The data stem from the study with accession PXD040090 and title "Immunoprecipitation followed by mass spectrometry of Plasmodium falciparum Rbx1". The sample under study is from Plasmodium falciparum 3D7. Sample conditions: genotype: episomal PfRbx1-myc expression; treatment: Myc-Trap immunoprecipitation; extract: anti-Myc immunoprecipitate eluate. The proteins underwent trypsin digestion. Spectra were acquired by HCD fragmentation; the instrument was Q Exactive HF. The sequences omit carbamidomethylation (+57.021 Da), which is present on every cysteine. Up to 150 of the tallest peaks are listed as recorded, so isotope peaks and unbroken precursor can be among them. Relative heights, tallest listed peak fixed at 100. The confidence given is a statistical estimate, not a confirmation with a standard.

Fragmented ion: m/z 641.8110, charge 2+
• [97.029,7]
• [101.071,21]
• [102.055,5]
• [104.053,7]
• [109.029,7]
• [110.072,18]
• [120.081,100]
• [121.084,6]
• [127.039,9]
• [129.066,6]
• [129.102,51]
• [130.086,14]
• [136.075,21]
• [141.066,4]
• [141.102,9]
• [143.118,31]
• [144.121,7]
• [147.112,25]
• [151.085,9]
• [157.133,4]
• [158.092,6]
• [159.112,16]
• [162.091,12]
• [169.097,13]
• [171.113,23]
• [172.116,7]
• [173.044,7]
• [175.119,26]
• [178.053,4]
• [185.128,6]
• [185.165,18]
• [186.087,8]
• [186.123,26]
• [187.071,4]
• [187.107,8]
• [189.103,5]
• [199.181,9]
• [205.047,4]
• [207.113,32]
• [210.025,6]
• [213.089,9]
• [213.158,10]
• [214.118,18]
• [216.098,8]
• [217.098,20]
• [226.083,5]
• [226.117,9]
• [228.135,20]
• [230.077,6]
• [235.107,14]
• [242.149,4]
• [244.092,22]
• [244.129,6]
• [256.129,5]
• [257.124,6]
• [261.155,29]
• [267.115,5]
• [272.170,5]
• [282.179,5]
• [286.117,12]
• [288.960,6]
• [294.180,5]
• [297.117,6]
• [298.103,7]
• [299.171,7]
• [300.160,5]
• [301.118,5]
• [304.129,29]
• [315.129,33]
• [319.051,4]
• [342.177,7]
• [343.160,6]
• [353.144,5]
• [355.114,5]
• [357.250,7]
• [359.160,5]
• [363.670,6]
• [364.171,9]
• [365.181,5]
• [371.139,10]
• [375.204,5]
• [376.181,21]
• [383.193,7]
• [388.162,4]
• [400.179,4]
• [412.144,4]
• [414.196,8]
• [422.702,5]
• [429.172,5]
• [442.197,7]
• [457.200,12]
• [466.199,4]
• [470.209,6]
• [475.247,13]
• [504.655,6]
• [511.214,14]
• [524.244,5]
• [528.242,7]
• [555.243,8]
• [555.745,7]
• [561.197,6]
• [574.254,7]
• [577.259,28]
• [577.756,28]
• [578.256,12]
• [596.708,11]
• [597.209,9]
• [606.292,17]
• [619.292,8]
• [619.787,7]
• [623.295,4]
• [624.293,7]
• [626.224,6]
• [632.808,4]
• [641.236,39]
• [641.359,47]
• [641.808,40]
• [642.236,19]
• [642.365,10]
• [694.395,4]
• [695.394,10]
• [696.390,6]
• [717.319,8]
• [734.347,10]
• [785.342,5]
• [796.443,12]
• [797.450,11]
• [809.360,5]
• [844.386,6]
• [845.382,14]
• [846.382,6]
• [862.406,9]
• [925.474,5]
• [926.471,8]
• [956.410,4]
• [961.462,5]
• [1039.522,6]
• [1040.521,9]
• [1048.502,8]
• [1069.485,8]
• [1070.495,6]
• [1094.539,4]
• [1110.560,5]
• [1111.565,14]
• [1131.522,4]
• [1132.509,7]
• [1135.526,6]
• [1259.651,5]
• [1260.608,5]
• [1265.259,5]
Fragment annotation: 147.112 [y(1)] | 261.155 [y(2)] | 376.181 [y(3)] | 475.247 [y(4)] | 606.292 [y(5)] | 734.347 [y(6)] | 862.406 [y(7)] | 1048.502 [y(9)] | 1135.526 [y(10)] | 235.107 [b(2)] | 129.102 [y(1)-H2O] | 130.086 [y(1)-NH3] | 244.129 [y(2)-NH3] | 717.319 [y(6)-NH3] | 845.382 [y(7)-NH3] | 422.702 [y(7)-H2O++] | 217.098 [b(2)-H2O] | 304.129 [b(3)-H2O] | 207.113 [a(2)] | 641.808 [precursor++] | 388.162 [QQM internal] | 101.071 [imm. Q] | 104.053 [imm. M] | 120.081 [imm. F] | 121.084 [imm. F M+1] | 846.382 [y(7)-NH3 M+1]
Candidate: FSSVQQMVDNK, probability 99%
Modified residues: none
Monoisotopic mass: 1281.6023 Da
Intensity explained: 31%
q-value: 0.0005
Protein match: Uncharacterized protein (PF3D7_0108300, Q8I259)
Location: 959-969
Taxon: Plasmodium falciparum
Neutral mass: 1281.607 Da